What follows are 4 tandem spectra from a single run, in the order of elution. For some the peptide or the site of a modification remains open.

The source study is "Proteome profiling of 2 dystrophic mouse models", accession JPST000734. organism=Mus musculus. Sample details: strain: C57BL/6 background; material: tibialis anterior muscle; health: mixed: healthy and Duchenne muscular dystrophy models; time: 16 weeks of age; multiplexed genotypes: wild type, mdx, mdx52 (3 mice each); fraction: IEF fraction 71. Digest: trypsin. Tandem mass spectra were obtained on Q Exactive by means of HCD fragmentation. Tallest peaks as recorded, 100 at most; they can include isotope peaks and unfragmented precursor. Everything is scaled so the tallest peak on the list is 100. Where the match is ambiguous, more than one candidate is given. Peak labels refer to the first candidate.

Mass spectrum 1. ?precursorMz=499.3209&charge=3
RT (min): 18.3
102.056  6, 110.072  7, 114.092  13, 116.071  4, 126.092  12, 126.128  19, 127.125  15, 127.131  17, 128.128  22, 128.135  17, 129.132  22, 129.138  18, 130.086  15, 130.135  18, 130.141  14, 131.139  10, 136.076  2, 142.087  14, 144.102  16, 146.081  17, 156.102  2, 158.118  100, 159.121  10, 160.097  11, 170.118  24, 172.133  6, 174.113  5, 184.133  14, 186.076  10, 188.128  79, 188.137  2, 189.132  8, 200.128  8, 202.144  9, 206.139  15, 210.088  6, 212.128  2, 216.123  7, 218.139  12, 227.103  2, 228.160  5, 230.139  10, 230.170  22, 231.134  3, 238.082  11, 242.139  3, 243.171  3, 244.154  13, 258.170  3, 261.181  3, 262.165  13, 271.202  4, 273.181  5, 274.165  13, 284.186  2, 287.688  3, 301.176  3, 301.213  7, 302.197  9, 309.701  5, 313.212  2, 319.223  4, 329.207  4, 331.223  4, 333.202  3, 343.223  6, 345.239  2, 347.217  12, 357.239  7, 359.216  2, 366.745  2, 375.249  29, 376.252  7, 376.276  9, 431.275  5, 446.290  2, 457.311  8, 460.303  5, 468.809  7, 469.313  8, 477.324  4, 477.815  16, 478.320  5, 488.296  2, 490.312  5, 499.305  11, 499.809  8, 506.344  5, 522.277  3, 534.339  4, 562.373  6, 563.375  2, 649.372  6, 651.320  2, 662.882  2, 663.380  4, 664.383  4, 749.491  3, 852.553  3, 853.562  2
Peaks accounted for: no ion series assigned
Peptide: no reliable match

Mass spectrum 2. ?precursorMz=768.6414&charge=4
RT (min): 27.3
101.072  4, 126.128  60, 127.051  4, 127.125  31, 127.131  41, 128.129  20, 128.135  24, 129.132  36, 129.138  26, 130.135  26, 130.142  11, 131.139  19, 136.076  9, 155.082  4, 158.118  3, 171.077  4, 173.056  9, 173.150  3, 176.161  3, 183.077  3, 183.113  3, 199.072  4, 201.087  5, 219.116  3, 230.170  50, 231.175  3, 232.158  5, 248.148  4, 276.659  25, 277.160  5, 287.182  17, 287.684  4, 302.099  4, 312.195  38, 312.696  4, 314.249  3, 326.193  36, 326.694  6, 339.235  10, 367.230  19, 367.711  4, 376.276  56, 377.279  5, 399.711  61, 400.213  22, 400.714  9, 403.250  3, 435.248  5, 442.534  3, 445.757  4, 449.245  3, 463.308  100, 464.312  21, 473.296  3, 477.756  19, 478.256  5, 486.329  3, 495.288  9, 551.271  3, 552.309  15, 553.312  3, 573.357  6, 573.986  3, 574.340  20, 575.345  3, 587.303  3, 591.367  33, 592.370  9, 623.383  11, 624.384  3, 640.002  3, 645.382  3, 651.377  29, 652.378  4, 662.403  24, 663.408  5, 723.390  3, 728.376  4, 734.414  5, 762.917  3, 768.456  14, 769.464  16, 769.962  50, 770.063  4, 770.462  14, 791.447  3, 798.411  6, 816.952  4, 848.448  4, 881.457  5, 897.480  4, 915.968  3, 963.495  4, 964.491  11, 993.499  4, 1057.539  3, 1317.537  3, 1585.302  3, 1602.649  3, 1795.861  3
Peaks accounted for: no ion series assigned
Peptide: unidentified

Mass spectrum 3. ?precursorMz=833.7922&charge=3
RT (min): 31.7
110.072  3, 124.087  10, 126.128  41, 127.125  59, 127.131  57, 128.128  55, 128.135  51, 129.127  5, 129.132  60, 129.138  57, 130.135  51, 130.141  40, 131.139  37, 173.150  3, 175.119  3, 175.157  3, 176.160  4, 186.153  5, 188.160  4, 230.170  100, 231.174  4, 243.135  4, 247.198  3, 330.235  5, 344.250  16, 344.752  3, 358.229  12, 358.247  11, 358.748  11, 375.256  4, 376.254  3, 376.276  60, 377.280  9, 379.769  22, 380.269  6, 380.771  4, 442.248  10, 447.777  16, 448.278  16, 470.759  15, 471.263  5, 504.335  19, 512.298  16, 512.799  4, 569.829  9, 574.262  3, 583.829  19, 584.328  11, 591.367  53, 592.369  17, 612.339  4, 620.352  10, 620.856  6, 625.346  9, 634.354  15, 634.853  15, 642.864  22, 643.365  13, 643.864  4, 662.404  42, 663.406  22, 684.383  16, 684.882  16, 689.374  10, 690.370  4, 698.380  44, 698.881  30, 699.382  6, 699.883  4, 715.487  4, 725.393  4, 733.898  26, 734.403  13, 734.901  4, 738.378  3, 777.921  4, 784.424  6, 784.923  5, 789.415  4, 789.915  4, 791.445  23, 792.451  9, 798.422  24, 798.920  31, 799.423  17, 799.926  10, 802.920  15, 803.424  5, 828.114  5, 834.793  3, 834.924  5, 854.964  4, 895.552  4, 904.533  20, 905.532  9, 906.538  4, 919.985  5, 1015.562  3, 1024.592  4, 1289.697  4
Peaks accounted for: no ion series assigned
Peptide: unidentified

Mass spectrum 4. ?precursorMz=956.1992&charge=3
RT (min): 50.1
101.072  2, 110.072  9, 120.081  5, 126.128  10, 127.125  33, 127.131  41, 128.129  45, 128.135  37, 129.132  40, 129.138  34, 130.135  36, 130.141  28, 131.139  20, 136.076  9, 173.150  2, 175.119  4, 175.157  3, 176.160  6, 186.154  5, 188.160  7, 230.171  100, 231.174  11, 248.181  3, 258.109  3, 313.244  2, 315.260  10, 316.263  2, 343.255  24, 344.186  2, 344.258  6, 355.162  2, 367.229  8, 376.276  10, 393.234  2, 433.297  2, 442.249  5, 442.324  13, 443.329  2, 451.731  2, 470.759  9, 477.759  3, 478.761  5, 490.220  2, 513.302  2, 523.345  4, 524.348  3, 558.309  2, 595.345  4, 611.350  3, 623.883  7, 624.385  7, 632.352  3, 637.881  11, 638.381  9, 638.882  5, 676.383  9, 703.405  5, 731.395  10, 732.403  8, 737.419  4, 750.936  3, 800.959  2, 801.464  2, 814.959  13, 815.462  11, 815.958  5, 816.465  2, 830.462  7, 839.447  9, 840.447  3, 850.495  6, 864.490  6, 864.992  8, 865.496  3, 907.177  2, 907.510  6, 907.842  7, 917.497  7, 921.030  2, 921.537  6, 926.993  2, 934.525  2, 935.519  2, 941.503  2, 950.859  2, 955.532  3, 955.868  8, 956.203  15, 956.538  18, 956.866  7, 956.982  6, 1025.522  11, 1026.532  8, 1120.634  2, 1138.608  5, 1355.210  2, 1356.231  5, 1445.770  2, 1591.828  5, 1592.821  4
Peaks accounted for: no ion series assigned
Peptide: none found